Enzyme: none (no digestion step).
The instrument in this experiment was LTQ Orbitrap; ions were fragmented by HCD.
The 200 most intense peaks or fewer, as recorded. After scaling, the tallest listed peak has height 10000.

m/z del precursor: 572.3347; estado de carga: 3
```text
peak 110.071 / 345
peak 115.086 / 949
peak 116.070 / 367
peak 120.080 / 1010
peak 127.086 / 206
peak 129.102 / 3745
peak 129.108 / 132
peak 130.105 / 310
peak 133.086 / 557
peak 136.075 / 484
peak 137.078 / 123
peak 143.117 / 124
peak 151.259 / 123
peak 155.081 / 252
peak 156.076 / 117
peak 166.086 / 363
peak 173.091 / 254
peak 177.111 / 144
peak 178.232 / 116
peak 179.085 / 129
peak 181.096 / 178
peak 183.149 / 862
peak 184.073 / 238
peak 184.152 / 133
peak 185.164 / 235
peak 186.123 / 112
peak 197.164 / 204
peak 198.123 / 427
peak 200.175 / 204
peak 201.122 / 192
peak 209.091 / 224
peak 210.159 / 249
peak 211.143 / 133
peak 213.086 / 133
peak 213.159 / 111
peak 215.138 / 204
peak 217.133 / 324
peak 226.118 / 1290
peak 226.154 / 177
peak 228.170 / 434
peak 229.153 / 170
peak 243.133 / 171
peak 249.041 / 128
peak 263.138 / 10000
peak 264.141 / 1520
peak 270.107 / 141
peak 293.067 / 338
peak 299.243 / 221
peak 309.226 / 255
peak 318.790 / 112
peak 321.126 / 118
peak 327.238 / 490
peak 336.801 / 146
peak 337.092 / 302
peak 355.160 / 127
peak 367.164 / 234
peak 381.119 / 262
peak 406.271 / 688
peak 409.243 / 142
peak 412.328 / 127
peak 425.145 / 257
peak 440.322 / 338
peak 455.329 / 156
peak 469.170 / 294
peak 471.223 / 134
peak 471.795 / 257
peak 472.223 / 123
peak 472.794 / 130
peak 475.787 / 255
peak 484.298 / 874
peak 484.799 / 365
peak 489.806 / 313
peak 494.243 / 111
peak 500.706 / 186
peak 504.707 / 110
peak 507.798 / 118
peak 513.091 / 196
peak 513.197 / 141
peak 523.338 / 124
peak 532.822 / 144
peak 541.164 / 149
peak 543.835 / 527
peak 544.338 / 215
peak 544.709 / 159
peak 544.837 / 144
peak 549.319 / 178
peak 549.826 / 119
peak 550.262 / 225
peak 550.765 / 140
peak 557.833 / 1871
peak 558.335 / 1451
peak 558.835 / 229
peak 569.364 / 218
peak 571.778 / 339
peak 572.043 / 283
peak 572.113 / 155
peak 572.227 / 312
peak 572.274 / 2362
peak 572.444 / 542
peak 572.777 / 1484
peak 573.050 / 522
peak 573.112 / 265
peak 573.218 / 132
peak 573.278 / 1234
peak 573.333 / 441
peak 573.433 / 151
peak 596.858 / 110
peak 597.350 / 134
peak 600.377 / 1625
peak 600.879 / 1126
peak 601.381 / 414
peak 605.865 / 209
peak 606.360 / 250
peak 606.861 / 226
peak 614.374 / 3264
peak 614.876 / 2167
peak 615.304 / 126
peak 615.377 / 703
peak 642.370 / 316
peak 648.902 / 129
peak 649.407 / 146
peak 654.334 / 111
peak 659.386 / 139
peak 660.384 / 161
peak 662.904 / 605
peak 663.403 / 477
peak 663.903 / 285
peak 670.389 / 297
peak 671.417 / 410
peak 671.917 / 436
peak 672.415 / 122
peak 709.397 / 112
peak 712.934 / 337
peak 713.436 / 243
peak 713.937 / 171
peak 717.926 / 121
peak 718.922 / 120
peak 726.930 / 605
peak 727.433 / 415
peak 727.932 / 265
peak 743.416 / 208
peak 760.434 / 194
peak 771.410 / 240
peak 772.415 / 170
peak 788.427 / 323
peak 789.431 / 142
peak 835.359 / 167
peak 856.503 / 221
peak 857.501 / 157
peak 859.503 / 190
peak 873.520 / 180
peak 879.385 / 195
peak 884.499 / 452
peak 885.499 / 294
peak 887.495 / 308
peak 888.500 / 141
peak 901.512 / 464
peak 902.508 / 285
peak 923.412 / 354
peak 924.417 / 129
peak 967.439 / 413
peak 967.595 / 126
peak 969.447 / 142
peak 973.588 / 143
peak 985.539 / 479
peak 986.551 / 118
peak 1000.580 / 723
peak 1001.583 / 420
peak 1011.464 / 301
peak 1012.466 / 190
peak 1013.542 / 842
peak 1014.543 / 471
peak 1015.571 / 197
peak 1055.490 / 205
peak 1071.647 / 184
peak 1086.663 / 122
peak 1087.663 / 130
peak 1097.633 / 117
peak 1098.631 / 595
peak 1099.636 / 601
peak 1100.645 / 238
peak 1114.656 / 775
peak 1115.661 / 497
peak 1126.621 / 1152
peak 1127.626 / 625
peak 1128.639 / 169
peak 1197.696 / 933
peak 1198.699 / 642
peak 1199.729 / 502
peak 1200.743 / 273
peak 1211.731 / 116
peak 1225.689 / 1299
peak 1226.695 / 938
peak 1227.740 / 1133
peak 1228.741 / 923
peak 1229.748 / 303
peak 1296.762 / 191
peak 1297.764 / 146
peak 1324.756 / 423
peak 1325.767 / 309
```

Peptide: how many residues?
14 residues in total.

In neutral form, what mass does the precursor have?
Take the m/z, subtract 1.00728, multiply what remains by 3, and you get 1713.982 Da.

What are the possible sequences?
KVVLELERFLPQPF
Estimated probability: 0.99

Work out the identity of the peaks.
120.080 is immonium F | 166.086 is y1 | 185.164 is VL-CO internal | 198.123 is PQ-CO internal | 200.175 is a2 | 210.159 is b2-H2O | 211.143 is b2-NH3 | 213.159 is VL internal | 215.138 is LE-CO internal | 226.118 is PQ internal | 228.170 is b2 | 243.133 is LE internal | 263.138 is y2 | 264.141 is y2 13C | 299.243 is a3 | 309.226 is b3-H2O | 327.238 is b3 | 412.328 is a4 | 440.322 is b4 | 471.223 is y4-NH3 | 475.787 is b8-NH3++ | 484.298 is b8++ | 484.799 is b8++ 13C | 549.319 is b9-NH3++ | 557.833 is b9++ | 558.335 is b9++ 13C | 558.835 is b9++ 13C2 | 569.364 is b5 | 605.865 is b10-NH3++ | 614.374 is b10++ | 614.876 is b10++ 13C | 615.377 is b10++ 13C2 | 662.904 is b11++ | 663.403 is b11++ 13C | 663.903 is b11++ 13C2 | 717.926 is b12-H2O++ | 726.930 is b12++ | 727.433 is b12++ 13C | 727.932 is b12++ 13C2 | 967.595 is b8 | 1086.663 is a9 | 1087.663 is a9 13C | 1097.633 is b9-NH3 | 1114.656 is b9 | 1115.661 is b9 13C | 1227.740 is b10 | 1228.741 is b10 13C | 1229.748 is b10 13C2

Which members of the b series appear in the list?
b2, b3, b4, b5, b8, b9, b10, b11 and b12.

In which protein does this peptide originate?
N-acylethanolamine-hydrolyzing acid amidase (NAAA, Q02083), residues 82 to 95.

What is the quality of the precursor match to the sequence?
The mass error is +0.3 ppm, as the calculated m/z is 572.3345.

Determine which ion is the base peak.
The peak at m/z 263.138 comes from y2, that is, the last 2 residues (PF), charge 1+.